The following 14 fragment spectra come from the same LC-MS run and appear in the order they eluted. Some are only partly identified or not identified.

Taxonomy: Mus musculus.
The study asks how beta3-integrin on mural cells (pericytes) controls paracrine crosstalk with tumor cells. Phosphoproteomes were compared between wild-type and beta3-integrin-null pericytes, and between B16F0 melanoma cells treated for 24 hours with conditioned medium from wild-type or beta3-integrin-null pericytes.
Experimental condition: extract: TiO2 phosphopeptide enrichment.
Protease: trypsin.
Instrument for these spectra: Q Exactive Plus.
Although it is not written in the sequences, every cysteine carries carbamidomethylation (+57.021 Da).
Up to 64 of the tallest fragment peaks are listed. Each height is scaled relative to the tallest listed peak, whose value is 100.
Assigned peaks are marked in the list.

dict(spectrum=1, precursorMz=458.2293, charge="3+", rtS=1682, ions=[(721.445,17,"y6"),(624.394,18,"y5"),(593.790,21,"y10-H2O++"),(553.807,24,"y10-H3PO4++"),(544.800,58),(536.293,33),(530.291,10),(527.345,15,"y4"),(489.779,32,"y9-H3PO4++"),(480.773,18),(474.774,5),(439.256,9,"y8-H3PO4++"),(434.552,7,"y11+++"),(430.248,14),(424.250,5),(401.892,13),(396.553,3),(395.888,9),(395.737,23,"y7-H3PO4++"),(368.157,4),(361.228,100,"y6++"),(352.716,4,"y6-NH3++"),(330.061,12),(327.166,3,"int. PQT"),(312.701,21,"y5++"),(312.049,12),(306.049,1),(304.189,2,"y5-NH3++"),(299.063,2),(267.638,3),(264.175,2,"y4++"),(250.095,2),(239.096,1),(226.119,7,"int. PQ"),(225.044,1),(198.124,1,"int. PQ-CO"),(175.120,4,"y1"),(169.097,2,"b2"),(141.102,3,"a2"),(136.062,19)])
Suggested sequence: APQTSS(ph)PPPVRR (prob. 95%)
Monoisotopic mass: 1371.6660 Da; Taxon: Mus musculus

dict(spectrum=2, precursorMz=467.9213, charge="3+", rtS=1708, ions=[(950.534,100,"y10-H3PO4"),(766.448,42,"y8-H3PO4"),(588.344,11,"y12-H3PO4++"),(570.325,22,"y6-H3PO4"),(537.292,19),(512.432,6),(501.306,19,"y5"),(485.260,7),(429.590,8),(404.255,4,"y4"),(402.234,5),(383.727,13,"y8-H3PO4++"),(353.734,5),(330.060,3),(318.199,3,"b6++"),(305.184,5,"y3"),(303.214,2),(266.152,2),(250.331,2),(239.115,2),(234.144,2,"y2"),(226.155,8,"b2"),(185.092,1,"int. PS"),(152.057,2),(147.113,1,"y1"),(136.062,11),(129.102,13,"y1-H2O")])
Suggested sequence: KPKPSPVS(ph)PVASK (prob. 99%)
Monoisotopic mass: 1400.7429 Da; Taxon: Mus musculus

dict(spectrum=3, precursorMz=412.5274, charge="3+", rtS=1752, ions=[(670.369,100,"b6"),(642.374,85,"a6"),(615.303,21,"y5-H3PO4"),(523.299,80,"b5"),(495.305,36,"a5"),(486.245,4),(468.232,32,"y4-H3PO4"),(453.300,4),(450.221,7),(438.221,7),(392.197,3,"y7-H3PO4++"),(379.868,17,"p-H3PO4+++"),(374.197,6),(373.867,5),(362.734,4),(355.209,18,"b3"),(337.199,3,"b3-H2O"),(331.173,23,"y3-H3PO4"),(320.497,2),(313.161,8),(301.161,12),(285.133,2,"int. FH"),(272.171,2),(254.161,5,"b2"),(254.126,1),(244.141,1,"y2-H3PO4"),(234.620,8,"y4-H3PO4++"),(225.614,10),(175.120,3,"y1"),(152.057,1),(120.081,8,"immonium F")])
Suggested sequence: RPTPAFHSS(ph)R (prob. 80%); alternatively RPTPAFHS(ph)SR (prob. 20%)
Too few site-determining ions to place the modification firmly.
Taxon: Mus musculus

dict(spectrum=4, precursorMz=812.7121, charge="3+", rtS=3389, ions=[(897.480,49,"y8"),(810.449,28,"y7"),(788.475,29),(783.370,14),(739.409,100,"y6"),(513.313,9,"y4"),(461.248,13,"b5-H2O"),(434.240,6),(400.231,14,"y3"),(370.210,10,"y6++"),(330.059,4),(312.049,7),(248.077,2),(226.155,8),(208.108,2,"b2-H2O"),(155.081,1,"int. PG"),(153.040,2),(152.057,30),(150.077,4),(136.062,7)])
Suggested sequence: QPPGVPNGPSS(ph)PTNESAPELPQR (prob. 45%); alternatively QPPGVPNGPS(ph)SPTNESAPELPQR (prob. 10%); alternatively QPPGVPNGPSSPT(ph)NESAPELPQR (prob. 5%); alternatively anything else (prob. 40%)
Too few site-determining ions to place the modification firmly.

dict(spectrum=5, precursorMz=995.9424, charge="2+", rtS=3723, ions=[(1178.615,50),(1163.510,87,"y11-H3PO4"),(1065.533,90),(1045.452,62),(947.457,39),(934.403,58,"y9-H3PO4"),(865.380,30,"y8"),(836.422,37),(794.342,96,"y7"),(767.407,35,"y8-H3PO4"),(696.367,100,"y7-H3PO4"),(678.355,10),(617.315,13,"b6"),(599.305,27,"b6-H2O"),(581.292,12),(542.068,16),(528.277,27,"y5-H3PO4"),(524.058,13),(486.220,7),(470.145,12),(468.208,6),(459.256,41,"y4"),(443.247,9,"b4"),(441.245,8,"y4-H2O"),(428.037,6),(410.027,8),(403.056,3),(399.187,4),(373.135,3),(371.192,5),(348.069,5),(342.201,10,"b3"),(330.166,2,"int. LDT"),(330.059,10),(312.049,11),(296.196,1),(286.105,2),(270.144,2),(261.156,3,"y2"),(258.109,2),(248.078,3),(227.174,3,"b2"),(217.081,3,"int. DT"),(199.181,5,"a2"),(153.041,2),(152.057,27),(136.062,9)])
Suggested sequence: ILDTSSLTQS(ph)APAS(ph)PTNK (prob. 55%); alternatively ILDTSSLT(ph)QSAPAS(ph)PTNK (prob. 40%)
Too few site-determining ions to place the modification firmly.
Taxon: Mus musculus

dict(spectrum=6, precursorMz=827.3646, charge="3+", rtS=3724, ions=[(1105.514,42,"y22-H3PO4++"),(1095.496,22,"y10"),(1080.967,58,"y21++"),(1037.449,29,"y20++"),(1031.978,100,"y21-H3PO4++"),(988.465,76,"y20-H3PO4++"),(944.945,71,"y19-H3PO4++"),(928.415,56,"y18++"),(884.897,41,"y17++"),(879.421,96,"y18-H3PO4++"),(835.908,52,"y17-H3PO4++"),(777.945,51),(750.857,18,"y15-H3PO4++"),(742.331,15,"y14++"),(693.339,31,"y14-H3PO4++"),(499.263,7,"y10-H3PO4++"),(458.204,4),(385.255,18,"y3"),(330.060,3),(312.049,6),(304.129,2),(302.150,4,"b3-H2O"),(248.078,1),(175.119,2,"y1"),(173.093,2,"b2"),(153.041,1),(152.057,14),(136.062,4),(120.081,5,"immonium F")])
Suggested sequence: ATFSSMSGLDSVSDSGEGRGS(ph)PLR (prob. 75%); alternatively ATFSSMSGLDSVSDS(ph)GEGRGSPLR (prob. 15%)
Too few site-determining ions to place the modification firmly.
Taxon: Mus musculus

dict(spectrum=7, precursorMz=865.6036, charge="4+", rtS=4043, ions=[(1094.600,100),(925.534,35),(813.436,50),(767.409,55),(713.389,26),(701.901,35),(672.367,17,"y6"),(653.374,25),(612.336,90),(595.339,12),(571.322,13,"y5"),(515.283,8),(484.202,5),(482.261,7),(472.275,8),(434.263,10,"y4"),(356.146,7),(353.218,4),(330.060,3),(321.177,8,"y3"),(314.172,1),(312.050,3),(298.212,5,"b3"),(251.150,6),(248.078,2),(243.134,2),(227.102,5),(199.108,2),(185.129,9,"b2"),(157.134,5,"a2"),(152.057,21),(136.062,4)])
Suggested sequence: IALES(ph)VGQPEEQM(ox)ESGNCSGGDDDWTHLSSK (prob. 25%); alternatively IALESVGQPEEQM(ox)ESGNCS(ph)GGDDDWTHLSSK (prob. 15%); alternatively IALESVGQPEEQM(ox)ES(ph)GNCSGGDDDWTHLSSK (prob. 15%); alternatively anything else (prob. 45%)
Too few site-determining ions to place the modification firmly.

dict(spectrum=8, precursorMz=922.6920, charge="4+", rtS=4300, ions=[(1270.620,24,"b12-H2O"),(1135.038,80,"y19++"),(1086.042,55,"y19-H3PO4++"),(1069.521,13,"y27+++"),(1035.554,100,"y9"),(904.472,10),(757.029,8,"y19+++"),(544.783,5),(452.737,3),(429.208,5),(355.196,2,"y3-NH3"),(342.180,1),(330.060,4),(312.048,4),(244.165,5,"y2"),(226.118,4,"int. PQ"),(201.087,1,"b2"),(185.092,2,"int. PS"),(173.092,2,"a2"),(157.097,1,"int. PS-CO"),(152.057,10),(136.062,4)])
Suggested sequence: EAPSPLMIHSPQMPQFQSLTHQS(ph)PPQQNVQPK (prob. 45%); alternatively EAPSPLMIHSPQMPQFQS(ph)LTHQSPPQQNVQPK (prob. 10%); alternatively anything else (prob. 45%)
Too few site-determining ions to place the modification firmly.

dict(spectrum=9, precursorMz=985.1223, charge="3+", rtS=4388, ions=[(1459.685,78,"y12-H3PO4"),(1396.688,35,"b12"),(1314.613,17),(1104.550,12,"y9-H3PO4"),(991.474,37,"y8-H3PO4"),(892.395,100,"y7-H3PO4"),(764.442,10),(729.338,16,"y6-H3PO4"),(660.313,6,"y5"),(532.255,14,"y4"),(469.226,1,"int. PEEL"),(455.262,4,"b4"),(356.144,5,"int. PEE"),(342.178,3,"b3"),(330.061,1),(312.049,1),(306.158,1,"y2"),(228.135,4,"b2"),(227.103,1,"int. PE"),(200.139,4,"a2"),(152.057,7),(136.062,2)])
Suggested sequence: NLNIINTHAYNQPEELVYS(ph)QPEMR (prob. 90%)
Monoisotopic mass: 2952.3477 Da

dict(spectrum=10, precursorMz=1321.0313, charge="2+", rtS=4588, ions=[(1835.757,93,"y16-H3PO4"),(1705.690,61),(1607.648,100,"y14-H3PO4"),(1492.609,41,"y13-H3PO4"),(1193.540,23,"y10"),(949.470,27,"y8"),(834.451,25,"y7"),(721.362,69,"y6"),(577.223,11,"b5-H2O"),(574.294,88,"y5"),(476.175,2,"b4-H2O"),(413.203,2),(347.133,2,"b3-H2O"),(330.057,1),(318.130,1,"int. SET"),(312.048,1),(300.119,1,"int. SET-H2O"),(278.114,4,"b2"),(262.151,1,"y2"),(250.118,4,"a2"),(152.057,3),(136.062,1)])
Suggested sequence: NYSETIEVDDS(ph)DEDDIFPTNSR (prob. 90%)
Monoisotopic mass: 2640.0388 Da; Taxon: Mus musculus

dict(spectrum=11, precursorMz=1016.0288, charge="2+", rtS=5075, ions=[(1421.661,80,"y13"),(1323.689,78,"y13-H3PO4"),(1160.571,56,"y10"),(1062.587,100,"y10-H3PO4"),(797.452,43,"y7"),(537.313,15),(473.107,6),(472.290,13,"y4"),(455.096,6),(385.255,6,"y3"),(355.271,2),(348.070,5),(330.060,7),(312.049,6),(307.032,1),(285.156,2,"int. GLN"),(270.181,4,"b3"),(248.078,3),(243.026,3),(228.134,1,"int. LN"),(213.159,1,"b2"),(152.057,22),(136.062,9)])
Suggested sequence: LVGLNLSSSPVS(ph)PVESPLR (prob. 90%)
Monoisotopic mass: 2030.0449 Da; Taxon: Mus musculus

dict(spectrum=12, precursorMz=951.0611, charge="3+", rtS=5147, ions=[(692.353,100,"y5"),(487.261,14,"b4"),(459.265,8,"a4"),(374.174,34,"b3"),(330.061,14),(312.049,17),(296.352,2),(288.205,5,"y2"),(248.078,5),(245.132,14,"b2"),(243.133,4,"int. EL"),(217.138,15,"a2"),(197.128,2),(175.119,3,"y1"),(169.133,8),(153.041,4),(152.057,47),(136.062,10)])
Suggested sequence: LMELLNETS(ph)PSSQETHDS(ph)PFCLR (prob. 35%); alternatively LMELLNETSPS(ph)SQETHDS(ph)PFCLR (prob. 10%); alternatively LMELLNETSPSS(ph)QETHDS(ph)PFCLR (prob. 10%); alternatively LMELLNETS(ph)PSS(ph)QETHDSPFCLR (prob. 5%); alternatively anything else (prob. 40%)
Too few site-determining ions to place the modification firmly.

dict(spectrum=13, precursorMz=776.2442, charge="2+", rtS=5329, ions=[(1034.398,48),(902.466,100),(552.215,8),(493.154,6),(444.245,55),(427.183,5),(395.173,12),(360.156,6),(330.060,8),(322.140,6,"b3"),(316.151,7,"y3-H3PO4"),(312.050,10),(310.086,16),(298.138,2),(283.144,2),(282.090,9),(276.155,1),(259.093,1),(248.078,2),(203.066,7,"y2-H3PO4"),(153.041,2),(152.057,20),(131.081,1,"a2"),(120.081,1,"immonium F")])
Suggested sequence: SAYFS(ph)DEEELS(ph)D (prob. 90%)
Monoisotopic mass: 1550.4739 Da; Taxon: Mus musculus

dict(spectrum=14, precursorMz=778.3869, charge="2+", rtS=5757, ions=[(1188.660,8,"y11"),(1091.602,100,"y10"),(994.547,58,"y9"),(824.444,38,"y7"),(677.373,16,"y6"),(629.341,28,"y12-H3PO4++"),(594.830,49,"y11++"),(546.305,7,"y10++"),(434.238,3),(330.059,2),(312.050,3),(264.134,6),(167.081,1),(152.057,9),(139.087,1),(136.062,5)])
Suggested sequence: LSS(ph)PPGLFGAFNIR (prob. 90%)
Monoisotopic mass: 1554.7596 Da; Taxon: Mus musculus